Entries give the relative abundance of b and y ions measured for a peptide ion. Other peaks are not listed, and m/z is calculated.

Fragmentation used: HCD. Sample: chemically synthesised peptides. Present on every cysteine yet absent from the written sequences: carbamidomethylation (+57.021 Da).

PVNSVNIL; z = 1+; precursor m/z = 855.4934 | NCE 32
197.128 <40> "b_2";
311.171 <100> "b_3";
398.203 <73> "b_4";
497.272 <19> "b_5";
611.315 <62> "b_6";
724.399 <40> "b_7"

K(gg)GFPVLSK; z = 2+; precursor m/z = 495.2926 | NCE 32
147.113 <37> "y_1";
234.145 <100> "y_2";
300.167 <14> "b_2";
347.229 <49> "y_3";
422.240 <1> "b_7 2+";
446.297 <9> "y_4";
447.235 <59> "b_3";
543.350 <88> "y_5";
643.356 <39> "b_5";
690.419 <39> "y_6";
747.440 <68> "y_7";
756.440 <27> "b_6";
843.472 <8> "b_7"

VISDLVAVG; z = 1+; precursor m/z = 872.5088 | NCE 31
175.108 <3> "y_2";
213.160 <28> "b_2";
300.192 <6> "b_3";
415.219 <100> "b_4";
528.303 <41> "b_5";
627.371 <21> "b_6";
698.408 <22> "b_7";
797.477 <3> "b_8"

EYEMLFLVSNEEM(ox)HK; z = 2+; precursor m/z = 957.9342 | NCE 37
147.113 <11> "y_1";
284.172 <36> "y_2";
293.113 <60> "b_2";
422.156 <100> "b_3";
431.207 <16> "y_3";
553.196 <13> "b_4";
560.250 <15> "y_4";
625.298 <10> "y_10 2+";
666.280 <6> "b_5";
689.292 <7> "y_5";
803.335 <5> "y_6";
813.349 <5> "b_6";
890.367 <52> "y_7";
926.433 <16> "b_7";
989.436 <37> "y_8";
1102.520 <26> "y_9";
1249.588 <22> "y_10";
1362.672 <4> "y_11"

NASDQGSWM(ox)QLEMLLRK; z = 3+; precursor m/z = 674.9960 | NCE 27
147.113 <12> "y_1";
186.087 <41> "b_2";
273.119 <5> "b_3";
303.214 <5> "y_2";
388.146 <4> "b_4";
416.298 <7> "y_3";
529.382 <5> "y_4";
589.325 <4> "y_9 2+";
660.423 <8> "y_5";
682.365 <9> "y_10 2+";
725.881 <12> "y_11 2+";
754.392 <36> "y_12 2+";
789.465 <12> "y_6";
818.421 <21> "y_13 2+";
875.934 <29> "y_14 2+";
902.549 <5> "y_7";
919.450 <100> "y_15 2+";
954.969 <4> "y_16 2+";
1030.608 <5> "y_8"

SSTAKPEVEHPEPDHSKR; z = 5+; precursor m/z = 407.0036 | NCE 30
175.071 <22> "b_2";
175.119 <43> "y_1";
195.627 <4> "y_3 2+";
264.156 <71> "y_4 2+";
303.214 <13> "y_2";
322.498 <31> "y_8 3+";
351.177 <19> "b_7 2+";
368.184 <6> "y_9 3+";
370.196 <91> "y_6 2+";
390.246 <43> "y_3";
465.232 <21> "b_9 2+";
483.244 <61> "y_8 2+";
519.587 <60> "y_13 3+";
527.305 <45> "y_4";
551.773 <16> "y_9 2+";
562.285 <5> "y_14 3+";
642.332 <13> "y_5";
665.829 <22> "y_11 2+";
730.350 <24> "y_12 2+";
739.385 <100> "y_6";
778.876 <27> "y_13 2+";
868.427 <10> "y_7";
929.457 <3> "b_9";
965.480 <44> "y_8"

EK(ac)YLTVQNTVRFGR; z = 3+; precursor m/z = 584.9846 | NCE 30
175.119 <2> "y_1";
300.155 <8> "b_2";
379.209 <1> "y_3";
425.238 <2> "y_7 2+";
463.219 <2> "b_3";
489.267 <10> "y_8 2+";
538.802 <18> "y_9 2+";
589.325 <60> "y_10 2+";
645.867 <51> "y_11 2+";
727.399 <100> "y_12 2+";
812.452 <2> "y_13 2+"

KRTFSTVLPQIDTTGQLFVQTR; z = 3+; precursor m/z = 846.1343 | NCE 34
175.119 <37> "y_1";
276.167 <10> "y_2";
285.203 <3> "b_2";
361.203 <3> "b_6 2+";
404.225 <23> "y_3";
410.737 <7> "b_7 2+";
467.279 <7> "b_8 2+";
503.294 <26> "y_4";
579.835 <15> "b_10 2+";
620.352 <3> "b_5";
636.377 <8> "b_11 2+";
650.362 <42> "y_5";
689.870 <2> "y_12 2+";
721.399 <10> "b_6";
763.446 <34> "y_6";
802.426 <10> "y_14 2+";
820.468 <45> "b_7";
891.505 <18> "y_7";
933.552 <100> "b_8";
948.526 <61> "y_8";
1049.574 <34> "y_9";
1150.621 <35> "y_10";
1158.663 <12> "b_10";
1265.648 <37> "y_11";
1378.733 <15> "y_12"

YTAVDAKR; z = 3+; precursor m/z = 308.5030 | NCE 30
175.119 <39> "y_1";
187.629 <31> "y_3 2+";
245.143 <11> "y_4 2+";
265.118 <4> "b_2";
294.677 <22> "y_5 2+";
303.214 <24> "y_2";
330.195 <15> "y_6 2+";
374.251 <48> "y_3";
380.719 <3> "y_7 2+";
489.278 <100> "y_4";
588.346 <60> "y_5";
659.383 <11> "y_6"

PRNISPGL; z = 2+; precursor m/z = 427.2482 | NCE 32
132.102 <16> "y_1";
189.123 <5> "y_2";
241.148 <6> "b_4 2+";
254.161 <9> "b_2";
284.664 <17> "b_5 2+";
286.176 <75> "y_3";
333.190 <6> "b_6 2+";
361.701 <3> "b_7 2+";
368.204 <15> "b_3";
373.208 <5> "y_4";
481.288 <16> "b_4";
568.320 <100> "b_5";
722.394 <39> "b_7";
756.436 <3> "y_7"

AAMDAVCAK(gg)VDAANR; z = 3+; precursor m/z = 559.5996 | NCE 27
143.081 <28> "b_2";
175.119 <9> "y_1";
273.635 <1> "y_5 2+";
274.122 <4> "b_3";
289.162 <6> "y_2";
323.169 <2> "y_6 2+";
360.199 <16> "y_3";
431.236 <33> "y_4";
444.238 <11> "y_7 2+";
460.186 <6> "b_5";
479.757 <7> "y_8 2+";
546.263 <75> "y_5";
559.772 <100> "y_9 2+";
609.306 <34> "y_10 2+";
644.825 <32> "y_11 2+";
645.331 <84> "y_6";
702.338 <61> "y_12 2+";
719.285 <2> "b_7";
767.859 <55> "y_13 2+";
790.322 <2> "b_8";
803.377 <10> "y_14 2+";
887.469 <21> "y_7";
958.506 <27> "y_8";
1032.460 <4> "b_9";
1118.537 <33> "y_9";
1217.606 <2> "y_10"

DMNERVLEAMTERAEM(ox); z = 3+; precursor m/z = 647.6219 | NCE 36
166.053 <100> "y_1";
247.075 <16> "b_2";
295.096 <3> "y_2";
323.634 <9> "b_5 2+";
361.118 <3> "b_3";
366.133 <3> "y_3";
373.169 <5> "b_6 2+";
376.666 <4> "y_6 2+";
429.711 <4> "b_7 2+";
494.232 <10> "b_8 2+";
522.234 <14> "y_4";
529.750 <5> "b_9 2+";
646.261 <25> "b_5";
651.277 <32> "y_5";
726.353 <5> "y_12 2+";
745.330 <31> "b_6";
752.324 <85> "y_6";
788.366 <11> "b_13 2+";
790.874 <6> "y_13 2+";
823.885 <3> "b_14 2+";
847.895 <25> "y_14 2+";
858.414 <22> "b_7";
883.365 <26> "y_7";
888.406 <14> "b_15 2+";
954.402 <14> "y_8";
987.456 <41> "b_8";
1058.494 <32> "b_9";
1083.445 <7> "y_9";
1189.534 <3> "b_10"

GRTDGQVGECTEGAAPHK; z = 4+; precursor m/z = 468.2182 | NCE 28
147.113 <10> "y_1";
214.130 <4> "b_2";
244.117 <3> "b_5 2+";
284.172 <7> "y_2";
290.664 <2> "y_6 2+";
308.146 <11> "b_6 2+";
315.178 <2> "b_3";
324.152 <2> "y_9 3+";
357.680 <2> "b_7 2+";
367.166 <2> "y_10 3+";
381.224 <35> "y_3";
386.173 <4> "y_11 3+";
405.709 <4> "y_8 2+";
419.196 <5> "y_12 3+";
430.204 <16> "b_4";
452.262 <15> "y_4";
485.724 <37> "y_9 2+";
487.226 <26> "b_5";
523.299 <5> "y_5";
550.245 <9> "y_10 2+";
578.756 <69> "y_11 2+";
580.320 <35> "y_6";
615.284 <100> "b_6";
628.290 <27> "y_12 2+";
709.363 <22> "y_7";
714.353 <8> "b_7";
810.410 <24> "y_8";
900.417 <2> "b_9";
970.441 <12> "y_9"

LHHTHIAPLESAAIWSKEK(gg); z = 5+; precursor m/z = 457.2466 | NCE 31
131.081 <16> "y_1 2+";
251.150 <22> "b_2";
261.156 <11> "y_1";
270.817 <2> "b_7 3+";
313.662 <11> "b_5 2+";
370.204 <21> "b_6 2+";
390.198 <8> "y_2";
396.206 <10> "y_5 2+";
405.722 <100> "b_7 2+";
452.748 <4> "y_6 2+";
454.248 <53> "b_8 2+";
460.246 <3> "b_13 3+";
489.257 <6> "b_4";
510.791 <29> "b_9 2+";
518.293 <22> "y_3";
575.312 <16> "b_10 2+";
605.325 <52> "y_4";
618.828 <9> "b_11 2+";
626.316 <18> "b_5";
632.339 <4> "y_16 3+";
654.346 <2> "b_12 2+";
739.400 <10> "b_6";
791.405 <64> "y_5";
810.437 <37> "b_7";
904.489 <6> "y_6";
975.526 <2> "y_7"